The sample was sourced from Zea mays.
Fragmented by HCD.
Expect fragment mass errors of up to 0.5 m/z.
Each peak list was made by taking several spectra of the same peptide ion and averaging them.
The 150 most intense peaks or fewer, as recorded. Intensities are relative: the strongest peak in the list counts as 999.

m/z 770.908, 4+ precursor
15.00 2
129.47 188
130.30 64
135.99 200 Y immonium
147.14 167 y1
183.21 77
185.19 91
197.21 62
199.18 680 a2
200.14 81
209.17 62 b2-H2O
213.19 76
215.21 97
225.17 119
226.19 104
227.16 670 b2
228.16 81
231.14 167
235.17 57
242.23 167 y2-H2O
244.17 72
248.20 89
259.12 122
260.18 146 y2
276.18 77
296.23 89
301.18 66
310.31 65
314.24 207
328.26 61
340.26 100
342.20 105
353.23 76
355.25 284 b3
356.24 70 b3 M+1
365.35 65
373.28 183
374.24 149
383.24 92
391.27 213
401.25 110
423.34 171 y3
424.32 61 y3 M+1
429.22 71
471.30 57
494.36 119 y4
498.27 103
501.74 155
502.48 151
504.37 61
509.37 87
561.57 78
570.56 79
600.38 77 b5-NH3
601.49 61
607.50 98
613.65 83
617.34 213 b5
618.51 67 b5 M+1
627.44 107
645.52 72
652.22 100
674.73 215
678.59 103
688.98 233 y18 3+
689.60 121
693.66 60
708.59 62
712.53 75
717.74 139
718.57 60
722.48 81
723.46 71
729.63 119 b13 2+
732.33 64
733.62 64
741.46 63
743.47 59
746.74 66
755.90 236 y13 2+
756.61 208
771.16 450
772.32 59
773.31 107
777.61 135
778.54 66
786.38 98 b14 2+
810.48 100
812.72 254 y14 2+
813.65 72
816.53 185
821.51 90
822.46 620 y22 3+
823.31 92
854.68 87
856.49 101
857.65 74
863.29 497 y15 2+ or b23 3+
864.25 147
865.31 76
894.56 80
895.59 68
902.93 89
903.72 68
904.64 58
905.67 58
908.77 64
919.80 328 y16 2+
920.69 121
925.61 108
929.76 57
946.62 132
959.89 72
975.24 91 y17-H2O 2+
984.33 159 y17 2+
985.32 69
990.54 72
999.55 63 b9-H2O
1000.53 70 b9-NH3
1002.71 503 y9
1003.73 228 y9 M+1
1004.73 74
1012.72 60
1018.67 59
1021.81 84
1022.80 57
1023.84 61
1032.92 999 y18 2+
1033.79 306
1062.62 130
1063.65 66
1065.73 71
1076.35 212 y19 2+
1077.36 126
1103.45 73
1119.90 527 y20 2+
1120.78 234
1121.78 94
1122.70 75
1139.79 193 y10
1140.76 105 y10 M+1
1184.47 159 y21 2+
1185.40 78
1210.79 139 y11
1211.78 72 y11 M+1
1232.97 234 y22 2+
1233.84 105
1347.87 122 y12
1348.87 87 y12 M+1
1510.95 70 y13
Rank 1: LLQFDPESSPELTLYHAHPQVALAYLK
Est. probability: 99%
Competing matches: n/a
Molecular formula: C144H218N34O41 | Explained intensity: 47% | Backbone bonds with an ion: 19 of 26 | Order not fixed by the main ion series: F4-D5, L12-T13, P19-L23